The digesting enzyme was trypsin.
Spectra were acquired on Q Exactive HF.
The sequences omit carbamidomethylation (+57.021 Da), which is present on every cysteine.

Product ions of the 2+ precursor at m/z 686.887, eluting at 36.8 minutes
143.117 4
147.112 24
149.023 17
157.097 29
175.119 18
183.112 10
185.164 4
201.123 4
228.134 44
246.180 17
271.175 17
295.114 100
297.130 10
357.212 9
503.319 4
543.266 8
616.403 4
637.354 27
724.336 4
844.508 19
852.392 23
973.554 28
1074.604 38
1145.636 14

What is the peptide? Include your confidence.
VGAATEVELKEVK
Probability: 99%

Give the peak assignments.
147.112 is y1, 157.097 is b2, 228.134 is b3, 246.180 is y2, 357.212 is y3-H2O, 503.319 is y4, 616.403 is y5, 637.354 is y12++, 844.508 is y7, 973.554 is y8, 1074.604 is y9, 1145.636 is y10

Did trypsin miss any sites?
Yes, 1: after K10.

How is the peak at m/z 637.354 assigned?
The peak at m/z 637.354 belongs to y12++, i.e. the last 12 residues (GAATEVELKEVK), charge 2+.

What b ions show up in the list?
b2 and b3.